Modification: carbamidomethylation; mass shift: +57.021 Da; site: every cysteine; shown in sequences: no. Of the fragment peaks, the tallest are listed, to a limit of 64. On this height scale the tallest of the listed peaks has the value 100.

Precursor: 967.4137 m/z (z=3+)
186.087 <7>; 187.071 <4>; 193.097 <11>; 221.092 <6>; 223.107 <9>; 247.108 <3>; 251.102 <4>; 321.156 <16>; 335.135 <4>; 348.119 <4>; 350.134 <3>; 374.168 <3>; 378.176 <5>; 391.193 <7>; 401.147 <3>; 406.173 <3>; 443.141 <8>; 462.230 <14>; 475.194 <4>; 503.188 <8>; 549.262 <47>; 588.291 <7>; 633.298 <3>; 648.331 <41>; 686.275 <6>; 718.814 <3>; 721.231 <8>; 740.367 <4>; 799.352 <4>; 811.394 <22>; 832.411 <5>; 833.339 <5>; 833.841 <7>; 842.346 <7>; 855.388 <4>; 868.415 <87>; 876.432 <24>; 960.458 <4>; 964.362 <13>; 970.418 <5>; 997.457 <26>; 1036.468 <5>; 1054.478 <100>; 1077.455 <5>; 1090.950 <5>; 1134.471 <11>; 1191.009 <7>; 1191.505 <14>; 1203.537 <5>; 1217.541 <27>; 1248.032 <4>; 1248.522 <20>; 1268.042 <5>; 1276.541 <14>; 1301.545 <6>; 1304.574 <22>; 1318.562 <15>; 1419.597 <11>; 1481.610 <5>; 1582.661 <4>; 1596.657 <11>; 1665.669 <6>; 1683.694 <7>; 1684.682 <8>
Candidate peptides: {"AGGYGNLSRPDDDYDSYGEGYVSASER": "99%"}
Modifications: none | Theoretical neutral mass: 2899.2169 Da | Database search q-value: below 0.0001 | Source protein: Exocyst complex component Sec8 (CTHT_0061930, G0SE01) | Position in protein: 10-36 | Neutral mass: 2899.219 Da
What each peak is: 186.087 b3, 187.071 int(GE), 193.097 int(GY-CO), 221.092 int(GY), 223.107 y4-NH3++, 251.102 int(SY), 335.135 int(YGN), 350.134 int(YGE), 374.168 y3-NH3, 378.176 a5, 391.193 y3, 406.173 b5, 443.141 int(PDDD), 462.230 y4, 503.188 b6-NH3, 549.262 y5, 633.298 b7, 648.331 y6, 721.231 int(PDDDYD), 811.394 y7, 833.339 b16-H2O++, 833.841 b16-NH3++, 842.346 b16++, 868.415 y8, 876.432 b9, 997.457 y9, 1036.468 y10-H2O, 1054.478 y10, 1090.950 y19++, 1134.471 y20++, 1191.009 y21++, 1191.505 y21++ isotope, 1203.537 b12, 1217.541 y11, 1248.032 y22++, 1276.541 y23++, 1301.545 b13-NH3, 1304.574 y12, 1318.562 b13, 1419.597 y13, 1582.661 y14, 1596.657 b15, 1665.669 b16-H2O, 1683.694 b16

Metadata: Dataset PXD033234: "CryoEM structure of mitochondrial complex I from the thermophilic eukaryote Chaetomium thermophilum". Sample organism: Thermochaetoides thermophila. Recorded for this sample: material: purified mitochondrial complex I. enzyme=trypsin. For these measurements the instrument was Orbitrap Fusion Lumos and fragmentation was done by HCD.